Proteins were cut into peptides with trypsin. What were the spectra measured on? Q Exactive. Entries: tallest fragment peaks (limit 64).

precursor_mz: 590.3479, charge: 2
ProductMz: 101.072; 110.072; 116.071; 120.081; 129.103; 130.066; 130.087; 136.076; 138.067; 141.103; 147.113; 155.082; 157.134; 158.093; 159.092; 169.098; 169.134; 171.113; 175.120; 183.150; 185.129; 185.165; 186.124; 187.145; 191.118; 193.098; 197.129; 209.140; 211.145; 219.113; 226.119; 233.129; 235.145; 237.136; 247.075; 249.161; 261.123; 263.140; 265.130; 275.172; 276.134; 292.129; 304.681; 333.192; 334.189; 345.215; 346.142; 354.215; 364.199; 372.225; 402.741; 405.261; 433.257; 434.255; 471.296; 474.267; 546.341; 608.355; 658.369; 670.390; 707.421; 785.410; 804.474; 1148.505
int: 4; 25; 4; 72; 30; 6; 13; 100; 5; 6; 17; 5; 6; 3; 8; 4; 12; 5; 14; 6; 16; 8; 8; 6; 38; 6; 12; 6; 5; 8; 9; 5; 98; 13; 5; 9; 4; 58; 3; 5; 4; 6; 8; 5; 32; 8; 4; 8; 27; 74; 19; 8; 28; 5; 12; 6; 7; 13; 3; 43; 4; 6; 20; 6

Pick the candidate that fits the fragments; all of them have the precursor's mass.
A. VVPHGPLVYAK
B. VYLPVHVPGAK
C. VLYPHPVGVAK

B - VYLPVHVPGAK. Count of matched b and y ions: 2 for A, 11 for B and 5 for C.

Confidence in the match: 0.99
Fragment ions: y(1) +K 147.113 | y(3) +GA 275.172 | y(4) +P 372.225 | y(5) +V 471.296 | y(6) +H 608.355 | y(6)(2+) 304.681 | y(7) +V 707.421 | y(7)(2+) 354.215 | y(8) +P 804.474 | y(8)(2+) 402.741 | b(2) +VY 263.140 | y(1)-H2O 129.103 | y(1)-NH3 130.087 | a(2) 235.145 | internal-PG 155.082 | internal-PV-CO 169.134 | internal-LP-CO 183.150 | internal-PV 197.129 | internal-VH-CO 209.140 | internal-LP 211.145 | internal-PGA 226.119 | internal-VH 237.136 | internal-PVH 334.189 | internal-PVHV 433.257 | immonium H 110.072 | immonium Y 136.076